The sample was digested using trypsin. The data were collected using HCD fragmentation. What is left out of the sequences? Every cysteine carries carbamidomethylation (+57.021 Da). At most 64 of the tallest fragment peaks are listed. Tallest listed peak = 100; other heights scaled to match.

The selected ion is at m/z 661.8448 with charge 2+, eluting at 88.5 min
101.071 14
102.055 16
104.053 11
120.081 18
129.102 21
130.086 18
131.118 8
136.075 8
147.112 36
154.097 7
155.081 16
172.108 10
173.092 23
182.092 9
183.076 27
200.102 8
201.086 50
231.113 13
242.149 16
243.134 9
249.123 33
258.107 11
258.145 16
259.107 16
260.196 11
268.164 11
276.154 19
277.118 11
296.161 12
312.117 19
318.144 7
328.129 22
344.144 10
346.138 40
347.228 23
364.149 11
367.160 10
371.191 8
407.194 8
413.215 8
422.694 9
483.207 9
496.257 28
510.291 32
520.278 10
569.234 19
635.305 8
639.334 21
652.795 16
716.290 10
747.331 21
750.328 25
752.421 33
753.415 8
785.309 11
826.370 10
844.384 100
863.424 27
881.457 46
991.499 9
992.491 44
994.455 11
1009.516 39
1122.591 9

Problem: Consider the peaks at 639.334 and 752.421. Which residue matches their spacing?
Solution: Between the peaks lies a gap of 113.087, matching leucine or isoleucine (L/I), for which the residue mass is 113.084.

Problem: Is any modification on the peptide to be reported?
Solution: Nope.

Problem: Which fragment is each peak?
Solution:
101.071,imm Q
102.055,a1
129.102,y1-H2O
130.086,y1-NH3
136.075,imm Y
147.112,y1
173.092,a2
183.076,b2-H2O
201.086,b2
242.149,IQ internal
243.134,EL internal
258.107,QE internal
260.196,y2
296.161,b3-H2O
347.228,y3
371.191,IQE internal
496.257,y8-H2O^2
510.291,y4
639.334,y5
752.421,y6
881.457,y7
991.499,y8-H2O
992.491,y8-NH3
1009.516,y8
1122.591,y9

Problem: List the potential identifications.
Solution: {"EAIQELEYSLK": 0.99}

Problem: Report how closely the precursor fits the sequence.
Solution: Error -1.1 ppm vs. calculated m/z 661.8456.

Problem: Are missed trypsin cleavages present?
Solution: No missed cleavages.